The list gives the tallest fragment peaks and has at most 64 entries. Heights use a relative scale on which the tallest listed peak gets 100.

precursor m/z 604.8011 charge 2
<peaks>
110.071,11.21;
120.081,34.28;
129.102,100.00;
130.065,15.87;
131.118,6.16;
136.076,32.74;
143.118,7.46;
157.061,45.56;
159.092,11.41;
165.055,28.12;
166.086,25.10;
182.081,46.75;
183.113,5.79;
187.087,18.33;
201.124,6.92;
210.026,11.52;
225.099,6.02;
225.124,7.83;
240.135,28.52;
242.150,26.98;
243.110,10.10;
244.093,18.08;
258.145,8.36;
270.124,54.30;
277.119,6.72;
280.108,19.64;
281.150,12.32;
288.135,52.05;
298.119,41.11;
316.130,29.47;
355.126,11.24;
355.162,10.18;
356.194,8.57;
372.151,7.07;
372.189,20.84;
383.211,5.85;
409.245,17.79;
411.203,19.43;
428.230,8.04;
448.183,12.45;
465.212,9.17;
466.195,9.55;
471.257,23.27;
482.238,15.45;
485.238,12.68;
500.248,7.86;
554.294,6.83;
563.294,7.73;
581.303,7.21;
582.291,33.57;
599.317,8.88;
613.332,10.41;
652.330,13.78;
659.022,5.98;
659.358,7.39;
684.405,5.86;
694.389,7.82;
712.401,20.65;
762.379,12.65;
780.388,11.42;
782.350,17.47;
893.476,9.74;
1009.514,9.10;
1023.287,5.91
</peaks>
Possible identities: {"EWLQNEKVY": "99%"}
Modified residues: none
Elemental formula: C56H81N13O17
Calculated monoisotopic mass: 1207.5873 Da
Intensity explained: 38%
Backbone bonds with an ion: 6 of 8
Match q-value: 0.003
Protein: Vitellogenin-6 (vit-6, P18948)
Location: 1103-1111
Residues the ladder does not order: E1-W2, N5-E6
Peak annotations: y1 (182.081), y2 (281.150), y3 (409.245), y5 (652.330), y6 (780.388), y7 (893.476), b2 (316.130), y6-18 (762.379), b2-18 (298.119), b3-18 (411.203), b6-18 (782.350), b8-18 (1009.514), a2 (288.135), internal LQN (356.194), internal QNE (372.151), internal NEK (372.189), internal WLQ (428.230), internal NEKV (471.257), internal LQNE (485.238), internal QNEK (500.248), Y immonium (136.076), W immonium (159.092)

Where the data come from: The sample originates from Caenorhabditis elegans. Proteolysis: chymotrypsin.